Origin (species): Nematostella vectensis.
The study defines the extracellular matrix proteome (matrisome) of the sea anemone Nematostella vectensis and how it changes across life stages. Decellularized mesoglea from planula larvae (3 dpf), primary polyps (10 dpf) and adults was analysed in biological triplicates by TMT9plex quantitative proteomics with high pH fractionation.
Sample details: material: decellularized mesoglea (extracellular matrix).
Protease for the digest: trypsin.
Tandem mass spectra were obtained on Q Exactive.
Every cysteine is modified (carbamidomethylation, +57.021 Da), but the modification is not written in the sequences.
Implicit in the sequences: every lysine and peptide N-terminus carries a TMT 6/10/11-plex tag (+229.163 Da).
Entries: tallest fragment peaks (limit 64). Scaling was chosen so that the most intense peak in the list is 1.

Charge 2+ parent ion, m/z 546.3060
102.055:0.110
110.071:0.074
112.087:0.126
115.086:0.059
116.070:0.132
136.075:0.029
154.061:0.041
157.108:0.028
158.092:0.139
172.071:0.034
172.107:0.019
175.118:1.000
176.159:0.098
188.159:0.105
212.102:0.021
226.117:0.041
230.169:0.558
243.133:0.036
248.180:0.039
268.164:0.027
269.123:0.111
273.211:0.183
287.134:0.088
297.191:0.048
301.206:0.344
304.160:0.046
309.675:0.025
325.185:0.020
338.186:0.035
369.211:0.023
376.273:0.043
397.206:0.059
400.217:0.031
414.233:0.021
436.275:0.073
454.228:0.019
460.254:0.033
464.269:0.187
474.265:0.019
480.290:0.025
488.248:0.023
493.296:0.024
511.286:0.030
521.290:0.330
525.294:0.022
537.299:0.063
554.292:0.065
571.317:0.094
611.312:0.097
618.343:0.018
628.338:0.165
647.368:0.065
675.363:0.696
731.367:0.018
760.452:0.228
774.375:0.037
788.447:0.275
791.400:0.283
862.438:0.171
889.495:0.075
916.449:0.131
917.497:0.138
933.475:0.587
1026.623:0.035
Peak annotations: y1 +R = 175.118, y2 +E = 304.160, y4 +GL = 474.265, y5 +P = 571.317, y6 +G = 628.338, y7 +Y = 791.400, b1 +A = 301.206, b2 +Y = 464.269, b3 +G = 521.290, b4 +P = 618.343, b5 +G = 675.363, b6 +L = 788.447, b7 +E = 917.497, y1-H2O = 157.108, y1-NH3 = 158.092, y2-NH3 = 287.134, y3-NH3 = 400.217, y5-NH3 = 554.292, y6-NH3 = 611.312, y7-NH3 = 774.375, a1 = 273.211, a2 = 436.275, a3 = 493.296, a5 = 647.368, a6 = 760.452, a7 = 889.495, parent-H2O²⁺ = 537.299, internal GPG = 212.102, internal LE = 243.133, internal PGL = 268.164, internal GPGL = 325.185, internal PGLE = 397.206, Imm-E = 102.055, Imm-R-NH3 = 112.087, Imm-Y = 136.075, cleaved tag = 230.169
Peptide call: AYGPGLER [99%]
Mods: only the fixed ones
Formula: C46[13C]4H79N12[15N]O14
Precursor error: +0.0 ppm
Explained intensity: 74%
Cleavages seen: 7 of 7
Precursor neutral mass: 1090.597 Da